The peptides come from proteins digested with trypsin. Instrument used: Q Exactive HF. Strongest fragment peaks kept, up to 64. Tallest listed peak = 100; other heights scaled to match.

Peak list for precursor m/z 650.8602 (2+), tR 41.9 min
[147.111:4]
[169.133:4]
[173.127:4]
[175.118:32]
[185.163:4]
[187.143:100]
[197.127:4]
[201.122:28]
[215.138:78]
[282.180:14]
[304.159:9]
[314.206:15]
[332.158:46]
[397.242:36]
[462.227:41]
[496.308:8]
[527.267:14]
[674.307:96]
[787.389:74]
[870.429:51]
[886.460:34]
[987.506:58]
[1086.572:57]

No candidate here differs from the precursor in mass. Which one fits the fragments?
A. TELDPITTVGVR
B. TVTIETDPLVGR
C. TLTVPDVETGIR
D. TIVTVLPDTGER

Option D. The b and y ion matches total 1 for A, 3 for B, 4 for C and 10 for D.

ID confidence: very strong
Ion assignments:
173.127  internal VT-CO
175.118  y1
187.143  a2
197.127  b2-H2O
201.122  internal VT
215.138  b2
304.159  y2
314.206  b3
397.242  b4-H2O
462.227  y4
496.308  b5-H2O
674.307  y6
787.389  y7
886.460  y8
987.506  y9
1086.572  y10